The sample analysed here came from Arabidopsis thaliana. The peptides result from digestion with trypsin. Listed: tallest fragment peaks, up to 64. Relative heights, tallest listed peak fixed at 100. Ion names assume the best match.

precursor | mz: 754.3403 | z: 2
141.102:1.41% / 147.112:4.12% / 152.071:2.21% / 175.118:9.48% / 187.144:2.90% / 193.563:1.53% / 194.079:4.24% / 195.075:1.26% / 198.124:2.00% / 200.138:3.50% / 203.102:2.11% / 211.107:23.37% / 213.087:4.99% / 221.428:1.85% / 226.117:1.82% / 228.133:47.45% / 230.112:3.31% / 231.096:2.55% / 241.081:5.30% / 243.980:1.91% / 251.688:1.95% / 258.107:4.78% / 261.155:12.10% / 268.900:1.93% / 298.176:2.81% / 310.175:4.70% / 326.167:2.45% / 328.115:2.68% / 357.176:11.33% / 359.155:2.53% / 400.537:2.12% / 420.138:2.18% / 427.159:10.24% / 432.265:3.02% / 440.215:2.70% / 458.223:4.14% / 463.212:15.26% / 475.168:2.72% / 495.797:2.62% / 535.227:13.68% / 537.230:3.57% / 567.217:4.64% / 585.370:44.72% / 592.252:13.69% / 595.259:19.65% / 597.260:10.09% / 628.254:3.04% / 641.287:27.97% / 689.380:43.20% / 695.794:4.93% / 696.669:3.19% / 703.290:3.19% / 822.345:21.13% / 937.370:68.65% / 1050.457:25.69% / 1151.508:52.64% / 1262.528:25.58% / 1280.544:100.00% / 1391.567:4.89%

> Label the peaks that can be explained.
147.11 -> y1, 261.16 -> y2, 463.21 -> y4, 592.25 -> y5, 822.35 -> y7, 937.37 -> y8, 1050.46 -> y9, 1151.51 -> y10, 1280.54 -> y11, 228.13 -> b2, 357.18 -> b3, 458.22 -> b4, 359.16 -> y3-17, 703.29 -> y6-18, 1262.53 -> y11-18, 1391.57 -> y12-17, 695.79 -> y12-18^2, 211.11 -> b2-17, 440.22 -> b4-18, 200.14 -> a2, 203.10 -> int(ET-28), 213.09 -> int(ET-18), 230.11 -> int(QE-28), 231.10 -> int(ET), 258.11 -> int(QE), 475.17 -> int(DTEE)

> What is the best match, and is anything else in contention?
VQETIDTEESDNK
Probability: 99%

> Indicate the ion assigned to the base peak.
The peak at m/z 1280.544 comes from y11, that is, the last 11 residues (ETIDTEESDNK), charge 1+.

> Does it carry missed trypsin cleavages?
None present.

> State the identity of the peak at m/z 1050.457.
The identity of the m/z 1050.457 peak is y9: the last 9 residues (IDTEESDNK), charge 1+.